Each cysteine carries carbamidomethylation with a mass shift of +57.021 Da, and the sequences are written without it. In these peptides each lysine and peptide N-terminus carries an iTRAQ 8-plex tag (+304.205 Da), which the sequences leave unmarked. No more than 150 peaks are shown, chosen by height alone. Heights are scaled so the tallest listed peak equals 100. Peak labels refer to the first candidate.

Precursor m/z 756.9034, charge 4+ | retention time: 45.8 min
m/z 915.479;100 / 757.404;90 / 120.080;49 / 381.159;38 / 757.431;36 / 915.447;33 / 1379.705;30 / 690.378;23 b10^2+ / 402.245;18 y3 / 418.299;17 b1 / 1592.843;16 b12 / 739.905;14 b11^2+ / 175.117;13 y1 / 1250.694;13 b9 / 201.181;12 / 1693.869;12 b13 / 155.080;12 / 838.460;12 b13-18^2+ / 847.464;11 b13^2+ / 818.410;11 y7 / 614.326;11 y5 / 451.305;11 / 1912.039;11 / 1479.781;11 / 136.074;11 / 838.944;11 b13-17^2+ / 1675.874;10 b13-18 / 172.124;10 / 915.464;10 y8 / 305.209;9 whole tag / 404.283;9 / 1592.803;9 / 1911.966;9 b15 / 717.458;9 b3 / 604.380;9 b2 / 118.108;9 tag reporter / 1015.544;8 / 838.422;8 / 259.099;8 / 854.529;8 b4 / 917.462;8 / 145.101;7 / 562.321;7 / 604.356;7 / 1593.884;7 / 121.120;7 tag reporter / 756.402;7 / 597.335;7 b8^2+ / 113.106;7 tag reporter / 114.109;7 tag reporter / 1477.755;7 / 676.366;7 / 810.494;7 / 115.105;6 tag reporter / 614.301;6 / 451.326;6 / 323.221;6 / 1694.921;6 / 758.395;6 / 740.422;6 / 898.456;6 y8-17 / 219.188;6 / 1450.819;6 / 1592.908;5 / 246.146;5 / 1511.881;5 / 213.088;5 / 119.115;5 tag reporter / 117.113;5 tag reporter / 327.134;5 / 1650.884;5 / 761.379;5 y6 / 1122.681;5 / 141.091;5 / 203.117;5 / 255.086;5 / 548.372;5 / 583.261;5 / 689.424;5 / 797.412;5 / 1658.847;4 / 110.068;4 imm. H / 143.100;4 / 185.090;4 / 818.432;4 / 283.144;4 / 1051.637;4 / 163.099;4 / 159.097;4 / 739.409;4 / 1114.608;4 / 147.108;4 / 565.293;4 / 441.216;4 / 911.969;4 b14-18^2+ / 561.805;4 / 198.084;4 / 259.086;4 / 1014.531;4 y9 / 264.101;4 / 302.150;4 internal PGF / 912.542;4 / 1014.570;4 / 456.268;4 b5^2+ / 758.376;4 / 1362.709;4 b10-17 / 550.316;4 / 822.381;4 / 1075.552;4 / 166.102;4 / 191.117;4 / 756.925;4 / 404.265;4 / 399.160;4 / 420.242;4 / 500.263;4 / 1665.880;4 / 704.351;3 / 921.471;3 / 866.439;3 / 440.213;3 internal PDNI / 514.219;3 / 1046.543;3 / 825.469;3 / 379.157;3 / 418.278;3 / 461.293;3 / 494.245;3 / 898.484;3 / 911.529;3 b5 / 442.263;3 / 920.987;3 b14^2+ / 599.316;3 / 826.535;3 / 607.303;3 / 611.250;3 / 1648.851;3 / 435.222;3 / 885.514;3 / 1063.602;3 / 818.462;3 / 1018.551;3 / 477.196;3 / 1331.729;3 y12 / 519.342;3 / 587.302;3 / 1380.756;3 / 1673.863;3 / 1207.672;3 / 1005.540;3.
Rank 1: LWLHGPNAGEVNTFAVVPGFPDNIR, 0.99
Theoretical neutral mass: 3023.5924 Da
Precursor error: -2.6 ppm
Explained intensity: 28%
Backbone bonds with an ion: 20 of 24

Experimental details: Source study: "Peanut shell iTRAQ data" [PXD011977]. organism=Arachis hypogaea. Experimental condition: run type: fraction series; material: shell; extract: high-pH reversed-phase peptide fraction; itraq channels: mixed treatment conditions. Proteolytic enzyme: trypsin. The instrument used was TripleTOF 5600.